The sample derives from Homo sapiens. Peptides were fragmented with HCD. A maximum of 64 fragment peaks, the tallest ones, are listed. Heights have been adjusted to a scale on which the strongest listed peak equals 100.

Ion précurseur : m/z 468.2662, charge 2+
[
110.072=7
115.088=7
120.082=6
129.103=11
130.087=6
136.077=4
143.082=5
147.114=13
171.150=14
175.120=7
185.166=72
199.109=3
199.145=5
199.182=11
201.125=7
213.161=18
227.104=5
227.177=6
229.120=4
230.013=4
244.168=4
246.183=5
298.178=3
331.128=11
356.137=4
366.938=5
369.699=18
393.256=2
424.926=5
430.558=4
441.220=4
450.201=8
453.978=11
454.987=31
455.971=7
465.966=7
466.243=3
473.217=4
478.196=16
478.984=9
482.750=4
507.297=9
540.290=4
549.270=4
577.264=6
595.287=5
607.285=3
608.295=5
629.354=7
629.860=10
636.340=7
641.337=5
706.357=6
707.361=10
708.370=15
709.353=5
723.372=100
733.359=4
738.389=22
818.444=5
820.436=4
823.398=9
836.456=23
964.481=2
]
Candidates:
* VLSENFVK (confident, 99%)
Modifications: none
Molecular formula: C43H70N10O13
Error: +5.8 ppm
Matched intensity: 48%
Bonds covered: 7 of 7
Organism: Homo sapiens
Observed mass: 934.518 Da
Stretches of unproven order: none
Peak identities:
mz,ion
120.082,F immonium
129.103,y1-H2O
130.087,y1-NH3
147.114,y1
185.166,a2
201.125,internal-LS
213.161,b2
246.183,y2
331.128,internal-SEN
393.256,y3
478.196,internal-SENF
507.297,y4
636.340,y5
723.372,y6
818.444,y7-H2O
836.456,y7